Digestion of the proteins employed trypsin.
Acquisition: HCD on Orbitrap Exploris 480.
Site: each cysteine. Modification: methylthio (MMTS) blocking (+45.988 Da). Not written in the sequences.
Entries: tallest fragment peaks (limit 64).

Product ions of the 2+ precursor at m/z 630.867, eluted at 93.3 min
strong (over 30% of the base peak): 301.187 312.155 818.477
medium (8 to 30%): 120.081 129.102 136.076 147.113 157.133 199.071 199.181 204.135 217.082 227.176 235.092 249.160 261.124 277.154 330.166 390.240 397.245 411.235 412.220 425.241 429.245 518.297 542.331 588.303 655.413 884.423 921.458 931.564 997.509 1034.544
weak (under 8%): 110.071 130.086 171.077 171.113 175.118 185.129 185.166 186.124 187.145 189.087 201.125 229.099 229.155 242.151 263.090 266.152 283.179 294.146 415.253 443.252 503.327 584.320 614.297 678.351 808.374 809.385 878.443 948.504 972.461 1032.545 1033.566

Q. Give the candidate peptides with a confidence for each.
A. ESLIYLLQPGK
Estimated probability: 99%

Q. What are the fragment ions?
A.
y3	301.187
y7	818.477
b3-H2O	312.155
b3	330.166
y6	655.413
y8	931.564
b2-H2O	199.071
b2	217.082
int LI-CO	199.181
y4-NH3	412.220
imm Y	136.076
b4-H2O	425.241
y5	542.331
int IY	277.154
y1	147.113
y1-H2O	129.102
y4	429.245
int LI	227.176
b5-H2O	588.303
int YLLQ	518.297
int IY-CO	249.160
y2	204.135
y4-H2O	411.235
int LIY	390.240
a2	189.087
a4	415.253
int LQ	242.151
b4	443.252
int LIYL	503.327
int SL	201.125
y1-NH3	130.086
y2-H2O	186.124

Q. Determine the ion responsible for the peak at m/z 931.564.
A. mz=931.564; ion=y8; description=the last 8 residues (IYLLQPGK), charge 1+